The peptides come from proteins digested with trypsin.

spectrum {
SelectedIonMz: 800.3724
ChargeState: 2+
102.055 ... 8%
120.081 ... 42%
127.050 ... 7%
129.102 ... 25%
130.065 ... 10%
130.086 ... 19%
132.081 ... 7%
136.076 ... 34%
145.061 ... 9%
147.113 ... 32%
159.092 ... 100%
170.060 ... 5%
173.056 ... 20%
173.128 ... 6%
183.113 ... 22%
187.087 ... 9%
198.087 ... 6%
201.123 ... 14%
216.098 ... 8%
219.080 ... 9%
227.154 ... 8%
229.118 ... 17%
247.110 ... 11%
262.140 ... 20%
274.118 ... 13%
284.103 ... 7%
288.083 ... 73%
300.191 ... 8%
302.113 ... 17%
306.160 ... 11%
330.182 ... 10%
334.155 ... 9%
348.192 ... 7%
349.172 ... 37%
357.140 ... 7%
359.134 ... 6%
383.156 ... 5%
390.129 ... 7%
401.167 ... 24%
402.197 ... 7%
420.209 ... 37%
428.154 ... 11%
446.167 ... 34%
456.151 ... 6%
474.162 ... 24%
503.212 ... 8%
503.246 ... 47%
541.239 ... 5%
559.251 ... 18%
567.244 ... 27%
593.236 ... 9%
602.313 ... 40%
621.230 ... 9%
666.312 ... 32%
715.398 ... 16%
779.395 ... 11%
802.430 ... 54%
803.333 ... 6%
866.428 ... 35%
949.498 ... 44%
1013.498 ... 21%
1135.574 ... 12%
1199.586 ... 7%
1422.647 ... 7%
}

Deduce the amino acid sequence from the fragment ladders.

The 2+ precursor at m/z 800.3724 corresponds to a neutral mass of 1598.730 Da.

For the y series, read from the C-terminus and start from water plus a proton (19.018):
y1 147.113: +128.095 = K
y2 262.140: +115.027 = D
y3 349.172: +87.032 = S
y4 420.209: +71.037 = A
y5 567.244: +147.035 = M(+15.99)
y6 666.312: +99.068 = V
y7 779.395: +113.083 = L/I
y8 866.428: +87.033 = S
y9 1013.498: +147.070 = F
y10 1199.586: +186.088 = W
Spacing between the final y ion and MH+: 400.15 = unidentified residues

b ladder, starting at 1.007 for a proton, read from the N-terminus:
b2 229.118: +228.111 = tentatively D + L/I, or E + V, or M + P, order unknown
b4 401.167: +172.049 = tentatively D + G, order unknown

Combined: <228.111><172.049>WFSLVM[Oxidation]ASDK. These steps give only the mass of each gap. L is written for L/I.

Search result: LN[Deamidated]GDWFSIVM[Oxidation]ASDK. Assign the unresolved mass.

228.111 Da is LN[Deamidated], whose residues add up to 228.111.
172.049 Da is GD, whose residues add up to 172.048.
The whole peptide comes to 1598.729 Da, against 1598.730 measured.

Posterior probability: 0.99
Ions assigned:
147.113: y1
262.140: y2
349.172: y3
420.209: y4
567.244: y5
666.312: y6
779.395: y7
866.428: y8
1013.498: y9
1199.586: y10
229.118: b2
401.167: b4
129.102: y1-H2O
130.086: y1-NH3
402.197: y4-H2O
503.246: y5-CH4SO
602.313: y6-CH4SO
715.398: y7-CH4SO
802.430: y8-CH4SO
949.498: y9-CH4SO
1135.574: y10-CH4SO
1422.647: y13-CH4SO
383.156: b4-H2O
803.333: b7-H2O
201.123: a2
145.061: int(N[Deamidated]G-CO)
173.056: int(N[Deamidated]G)
219.080: int(M[Oxidation]A)
247.110: int(VM[Oxidation])
274.118: int(DW-CO)
288.083: int(N[Deamidated]GD)
300.191: int(SIV)
302.113: int(DW)
306.160: int(WF-CO)
330.182: int(FSI-H2O)
334.155: int(WF)
348.192: int(FSI)
359.134: int(GDW)
474.162: int(N[Deamidated]GDW)
120.081: Imm-F
159.092: Imm-W